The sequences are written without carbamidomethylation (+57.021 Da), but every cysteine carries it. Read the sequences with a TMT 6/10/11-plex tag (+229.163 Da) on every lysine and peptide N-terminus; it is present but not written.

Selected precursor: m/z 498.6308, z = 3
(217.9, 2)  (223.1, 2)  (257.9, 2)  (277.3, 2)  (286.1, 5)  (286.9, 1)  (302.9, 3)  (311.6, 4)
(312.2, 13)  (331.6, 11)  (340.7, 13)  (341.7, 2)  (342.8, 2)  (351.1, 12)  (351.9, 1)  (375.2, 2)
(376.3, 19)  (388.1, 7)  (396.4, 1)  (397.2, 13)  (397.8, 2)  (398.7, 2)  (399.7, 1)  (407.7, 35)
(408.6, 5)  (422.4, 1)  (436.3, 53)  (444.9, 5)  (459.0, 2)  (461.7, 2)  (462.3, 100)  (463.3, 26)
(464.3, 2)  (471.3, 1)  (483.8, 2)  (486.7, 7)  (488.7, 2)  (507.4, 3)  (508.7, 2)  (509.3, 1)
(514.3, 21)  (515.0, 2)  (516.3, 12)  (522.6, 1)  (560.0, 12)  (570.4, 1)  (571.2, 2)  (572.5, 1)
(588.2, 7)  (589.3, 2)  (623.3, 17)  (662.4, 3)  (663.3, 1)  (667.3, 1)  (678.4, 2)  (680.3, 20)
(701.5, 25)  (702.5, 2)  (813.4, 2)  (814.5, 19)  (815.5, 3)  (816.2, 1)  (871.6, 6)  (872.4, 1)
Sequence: SLSALLGCSK
Certainty: secure
Also possible: nothing close
Calculated mass: 1492.8689 Da; Precursor error: +1.1 ppm; Cleavages seen: 6 of 9; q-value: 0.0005; Measured neutral mass: 1492.871 Da; Order taken from the database: S1-A4
Peak labels: 312.2 y3^2, 340.7 y4^2, 351.1 b5^2, 376.3 y1, 397.2 y5^2, 407.7 b6^2, 436.3 b7^2, 444.9 y6-H2O^2, 463.3 y2, 464.3 y2 13C, 507.4 b8-H2O^2, 516.3 b8^2, 560.0 b9^2, 588.2 b4, 623.3 y3, 662.4 y4-H2O, 663.3 y4-H2O 13C, 680.3 y4, 701.5 b5, 702.5 b5 13C, 814.5 b6, 815.5 b6 13C, 871.6 b7, 872.4 b7 13C

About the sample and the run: Species listed for the study: Homo sapiens and Mus musculus. The study asks how the CTLH (GID) ubiquitin ligase complex, directed by YPEL5, eliminates RNA-regulatory proteins during late erythropoiesis. These runs are the 12 basic reversed-phase fractions of one TMT-multiplexed proteomics experiment on sorted blood reticulocytes, apparently comparing mice deficient in UBE2H or MAEA (CTLH pathway components) with controls. Experimental condition: material: sorted blood reticulocytes; method: TMT multiplexed, SPS-MS3 with FAIMS; fraction: BPRP fraction 11. Digestion protease: trypsin. MS/MS fragmentation: CID. Fragment m/z values are accurate only to about 0.5.